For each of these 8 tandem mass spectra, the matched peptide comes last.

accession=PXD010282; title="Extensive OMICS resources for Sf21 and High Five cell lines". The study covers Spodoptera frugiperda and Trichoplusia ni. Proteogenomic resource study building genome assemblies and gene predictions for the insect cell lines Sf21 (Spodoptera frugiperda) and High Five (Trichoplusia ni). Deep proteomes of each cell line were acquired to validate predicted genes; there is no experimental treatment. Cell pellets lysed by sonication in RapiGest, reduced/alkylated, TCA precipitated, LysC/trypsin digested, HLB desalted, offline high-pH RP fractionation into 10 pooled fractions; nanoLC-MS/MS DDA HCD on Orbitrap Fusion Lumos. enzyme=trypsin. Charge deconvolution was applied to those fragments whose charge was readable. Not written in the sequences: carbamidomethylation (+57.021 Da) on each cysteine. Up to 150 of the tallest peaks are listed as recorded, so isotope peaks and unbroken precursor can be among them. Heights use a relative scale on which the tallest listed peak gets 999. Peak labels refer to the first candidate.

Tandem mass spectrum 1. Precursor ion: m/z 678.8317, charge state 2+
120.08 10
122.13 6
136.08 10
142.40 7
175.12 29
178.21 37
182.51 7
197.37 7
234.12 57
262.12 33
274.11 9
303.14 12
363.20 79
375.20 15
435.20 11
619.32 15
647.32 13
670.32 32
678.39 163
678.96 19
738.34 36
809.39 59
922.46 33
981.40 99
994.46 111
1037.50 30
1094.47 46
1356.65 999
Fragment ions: imm Y (136.08) | y1 (175.12) | b2-NH3 (303.14) | y3 (363.20) | b3 (435.20) | b5 (619.32) | p-NH3 2+ (670.32) | y6 (738.34) | y7 (809.39) | y8 (922.46) | b8 (994.46) | y9 (1037.50) | p (1356.65)
Assignment: YRDIAPYDSTR - very strong, 99%

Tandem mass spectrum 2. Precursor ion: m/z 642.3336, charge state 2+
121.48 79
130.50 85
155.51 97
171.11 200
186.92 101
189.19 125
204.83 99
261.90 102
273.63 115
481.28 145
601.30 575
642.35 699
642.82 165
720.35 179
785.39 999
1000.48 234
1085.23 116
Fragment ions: b2 (171.11) | b5-H2O (481.28) | y5 (601.30) | y7 (785.39) | y9 (1000.48)
Assignment: VALTNPSPQDNK - strong, 90%

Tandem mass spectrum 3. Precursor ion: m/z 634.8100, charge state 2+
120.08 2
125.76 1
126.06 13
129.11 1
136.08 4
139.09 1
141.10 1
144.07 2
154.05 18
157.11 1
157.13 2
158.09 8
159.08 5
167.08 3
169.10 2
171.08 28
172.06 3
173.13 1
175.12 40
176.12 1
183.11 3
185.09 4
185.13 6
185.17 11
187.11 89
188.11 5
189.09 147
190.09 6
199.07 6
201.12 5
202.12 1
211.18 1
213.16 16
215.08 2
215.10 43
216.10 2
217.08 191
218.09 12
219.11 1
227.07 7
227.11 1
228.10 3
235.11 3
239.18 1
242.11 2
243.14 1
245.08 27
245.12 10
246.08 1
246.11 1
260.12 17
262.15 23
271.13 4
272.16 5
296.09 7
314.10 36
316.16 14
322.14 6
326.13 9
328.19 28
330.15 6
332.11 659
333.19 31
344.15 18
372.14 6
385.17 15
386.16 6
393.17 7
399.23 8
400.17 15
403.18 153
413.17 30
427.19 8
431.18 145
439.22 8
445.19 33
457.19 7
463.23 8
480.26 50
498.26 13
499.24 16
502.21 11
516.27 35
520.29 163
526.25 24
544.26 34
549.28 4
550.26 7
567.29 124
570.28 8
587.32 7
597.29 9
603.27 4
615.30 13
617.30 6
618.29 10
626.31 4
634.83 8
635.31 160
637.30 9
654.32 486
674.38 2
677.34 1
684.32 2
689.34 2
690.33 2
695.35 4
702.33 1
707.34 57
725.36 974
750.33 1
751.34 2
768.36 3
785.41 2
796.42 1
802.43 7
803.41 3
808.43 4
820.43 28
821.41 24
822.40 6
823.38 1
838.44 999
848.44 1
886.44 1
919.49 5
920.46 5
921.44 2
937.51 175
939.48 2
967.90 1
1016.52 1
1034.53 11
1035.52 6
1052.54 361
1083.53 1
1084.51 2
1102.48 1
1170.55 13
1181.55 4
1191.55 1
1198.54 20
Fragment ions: imm F (120.08) | imm R (129.11) | y1-H2O (157.11) | int LA-CO (157.13) | y1-NH3 (158.09) | int AS (159.08) | y1 (175.12) | y1 iso1 (176.12) | int LA (185.13) | int VL-CO (185.17) | int DV-CO (187.11) | int DV-CO iso1 (188.11) | a2 (189.09) | a2 iso1 (190.09) | b2-H2O (199.07) | int VL (213.16) | int DV (215.10) | int DV iso1 (216.10) | b2 (217.08) | b2 iso1 (218.09) | int FA (219.11) | int ED-H2O (227.07) | int ASS-H2O (228.10) | int SF (235.11) | int ED (245.08) | y2-NH3 (245.12) | int ED iso1 (246.08) | int ASS (246.11) | y2 (262.15) | int LAS (272.16) | b3-H2O (314.10) | y3-NH3 (316.16) | int SSF (322.14) | int EDV-H2O (326.13) | int DVL (328.19) | b3 (332.11) | y3 (333.19) | int EDV (344.15) | int DVLA (399.23) | a4 (403.18) | b4-H2O (413.17) | b4 (431.18) | y4-NH3 (463.23) | y4 (480.26) | a5 (516.27) | b5-H2O (526.25) | b5 (544.26) | y5-H2O (549.28) | y5-NH3 (550.26) | y5 (567.29) | b6-H2O (597.29) | b6 (615.30) | y6 (654.32) | b7-H2O (684.32) | b7 (702.33) | y7-H2O (707.34) | y7 (725.36) | y8-H2O (820.43) | y8-NH3 (821.41) | y8 (838.44) | y9-H2O (919.49) | y9 (937.51) | y10-H2O (1034.53) | y10-NH3 (1035.52) | y10 (1052.54)
Assignment: SEDVLASSFASR - very strong, 99%

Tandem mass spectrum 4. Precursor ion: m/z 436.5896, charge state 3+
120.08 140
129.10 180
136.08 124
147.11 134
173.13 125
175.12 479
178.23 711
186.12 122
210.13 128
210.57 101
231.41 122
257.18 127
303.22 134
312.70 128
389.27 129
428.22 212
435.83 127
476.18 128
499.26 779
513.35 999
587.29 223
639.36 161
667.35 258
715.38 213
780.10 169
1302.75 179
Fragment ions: y1 (175.12) | y4 2+ (257.18) | y2 (303.22) | y5-NH3 2+ (312.70) | b4 (428.22) | b5 (499.26) | y4 (513.35) | a7 (639.36) | b7 (667.35)
Assignment: RAEAAPAQPLKR - very strong, 99%

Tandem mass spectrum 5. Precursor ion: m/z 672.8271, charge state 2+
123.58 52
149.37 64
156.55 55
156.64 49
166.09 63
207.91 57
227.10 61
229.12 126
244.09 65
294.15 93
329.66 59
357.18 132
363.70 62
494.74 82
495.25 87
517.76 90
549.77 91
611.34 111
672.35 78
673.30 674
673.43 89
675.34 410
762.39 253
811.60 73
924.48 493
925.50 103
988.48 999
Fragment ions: int PE (227.10) | b2 (229.12) | int DQ (244.09) | y2 (294.15) | b3 (357.18) | y9 2+ (494.74) | y9 2+ iso1 (495.25) | y10-H2O 2+ (549.77) | y6 (675.34) | y7 (762.39) | y9-CH4SO (924.48) | y9 (988.48)
Assignment: LDQPESPANVM[Oxidation]K - strong, 90%

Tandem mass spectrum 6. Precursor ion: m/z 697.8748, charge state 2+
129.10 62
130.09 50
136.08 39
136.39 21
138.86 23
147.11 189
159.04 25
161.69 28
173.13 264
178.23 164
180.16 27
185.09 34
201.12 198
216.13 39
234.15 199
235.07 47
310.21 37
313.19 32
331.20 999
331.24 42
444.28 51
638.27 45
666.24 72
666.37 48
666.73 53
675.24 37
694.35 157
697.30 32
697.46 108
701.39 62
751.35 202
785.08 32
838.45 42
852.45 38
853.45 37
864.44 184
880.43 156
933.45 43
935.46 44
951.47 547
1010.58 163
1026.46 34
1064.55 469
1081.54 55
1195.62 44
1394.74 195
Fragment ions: y1-H2O (129.10) | y1-NH3 (130.09) | y1 (147.11) | a2 (173.13) | int PS (185.09) | b2 (201.12) | y2-H2O (216.13) | y2 (234.15) | y3-H2O (313.19) | y3 (331.20) | y4 (444.28) | b6 (694.35) | y6 (701.39) | y7 (838.45) | b7 (880.43) | b8-H2O (933.45) | b8 (951.47) | b9 (1064.55) | y9 (1081.54) | p (1394.74)
Assignment: SLLDQHWAIPSK - very strong, 99%

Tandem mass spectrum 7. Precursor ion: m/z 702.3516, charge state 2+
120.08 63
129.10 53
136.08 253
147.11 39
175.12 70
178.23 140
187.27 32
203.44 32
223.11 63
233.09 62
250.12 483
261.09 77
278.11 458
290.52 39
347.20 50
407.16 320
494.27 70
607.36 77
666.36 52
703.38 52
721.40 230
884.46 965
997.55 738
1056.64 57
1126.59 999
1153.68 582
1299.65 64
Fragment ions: imm F (120.08) | imm Y (136.08) | y1 (175.12) | a2 (250.12) | b2-NH3 (261.09) | b2 (278.11) | y3 (347.20) | b3 (407.16) | y4 (494.27) | y5 (607.36) | y6 (721.40) | y7 (884.46) | y8 (997.55) | y9 (1126.59)
Assignment: NYEIYNLFATR - very strong, 99%

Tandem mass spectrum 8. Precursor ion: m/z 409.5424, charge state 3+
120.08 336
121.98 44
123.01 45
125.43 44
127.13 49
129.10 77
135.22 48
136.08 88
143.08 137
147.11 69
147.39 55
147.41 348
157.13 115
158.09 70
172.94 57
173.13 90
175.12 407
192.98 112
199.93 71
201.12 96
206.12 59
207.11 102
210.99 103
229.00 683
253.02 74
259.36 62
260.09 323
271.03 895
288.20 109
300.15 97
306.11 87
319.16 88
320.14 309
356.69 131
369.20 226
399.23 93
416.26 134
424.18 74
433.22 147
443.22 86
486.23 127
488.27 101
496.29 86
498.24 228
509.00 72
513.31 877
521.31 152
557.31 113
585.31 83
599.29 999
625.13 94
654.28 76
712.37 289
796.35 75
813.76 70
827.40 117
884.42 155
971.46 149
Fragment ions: b2 (143.08) | y1-NH3 (158.09) | y1 (175.12) | int SGD (260.09) | y5 2+ (300.15) | y6 2+ (356.69) | y3 (369.20) | y9 2+ (486.23) | y4 (498.24) | y5 (599.29) | y6 (712.37) | y7 (827.40) | y8 (884.42) | y9 (971.46)
Assignment: AALSGDLTEHGR - very strong, 99%